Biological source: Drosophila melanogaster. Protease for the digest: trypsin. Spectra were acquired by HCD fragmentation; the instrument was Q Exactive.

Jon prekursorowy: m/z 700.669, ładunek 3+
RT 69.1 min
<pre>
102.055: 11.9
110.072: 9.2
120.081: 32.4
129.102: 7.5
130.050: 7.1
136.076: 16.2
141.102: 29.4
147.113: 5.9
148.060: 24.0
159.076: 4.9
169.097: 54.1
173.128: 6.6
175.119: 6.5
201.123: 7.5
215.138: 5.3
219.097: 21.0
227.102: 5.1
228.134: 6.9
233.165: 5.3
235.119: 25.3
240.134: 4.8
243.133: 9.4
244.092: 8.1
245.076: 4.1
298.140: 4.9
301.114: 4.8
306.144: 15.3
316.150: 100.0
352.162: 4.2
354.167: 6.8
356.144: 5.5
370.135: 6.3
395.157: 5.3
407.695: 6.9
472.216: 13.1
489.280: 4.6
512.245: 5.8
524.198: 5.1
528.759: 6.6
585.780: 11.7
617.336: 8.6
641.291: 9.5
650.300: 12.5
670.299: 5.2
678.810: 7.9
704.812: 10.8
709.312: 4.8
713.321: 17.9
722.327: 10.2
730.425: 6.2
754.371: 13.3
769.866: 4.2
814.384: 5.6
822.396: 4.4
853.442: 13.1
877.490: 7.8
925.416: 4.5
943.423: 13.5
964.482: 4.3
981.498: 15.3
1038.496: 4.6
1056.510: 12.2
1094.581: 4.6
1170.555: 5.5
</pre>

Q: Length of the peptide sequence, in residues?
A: 19 residues.

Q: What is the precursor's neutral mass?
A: With 1.00728 as the proton mass, (m/z − 1.00728) × 3 = 2098.985 Da.

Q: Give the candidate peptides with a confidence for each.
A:
1. HPHDVIDELNEGSIEVPAE (0.99)

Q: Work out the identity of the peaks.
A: 148.060 [y1], 219.097 [y2], 316.150 [y3], 235.119 [b2], 814.384 [b7], 407.695 [b7++], 943.423 [b8], 472.216 [b8++], 1056.510 [b9], 528.759 [b9++], 1170.555 [b10], 585.780 [b10++], 650.300 [b11++], 678.810 [b12++], 722.327 [b13++], 130.050 [y1-H2O], 298.140 [y3-H2O], 354.167 [b3-H2O], 925.416 [b8-H2O], 1038.496 [b9-H2O], 641.291 [b11-H2O++], 670.299 [b12-NH3++], 713.321 [b13-H2O++], 769.866 [b14-H2O++], 141.102 [int(PA-CO)], 169.097 [int(PA)], 173.128 [int(SI-CO)], 201.123 [int(SI)], 215.138 [int(EL-CO)], 228.134 [int(LN)], 243.133 [int(EL)], 244.092 [int(NE)], 245.076 [int(DE)], 301.114 [int(NEG)], 352.162 [int(HDV)], 102.055 [Imm-E], 110.072 [Imm-H]

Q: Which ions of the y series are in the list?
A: y1, y2 and y3.

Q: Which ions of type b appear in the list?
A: b2, b7, b8, b9, b10, b11, b12 and b13.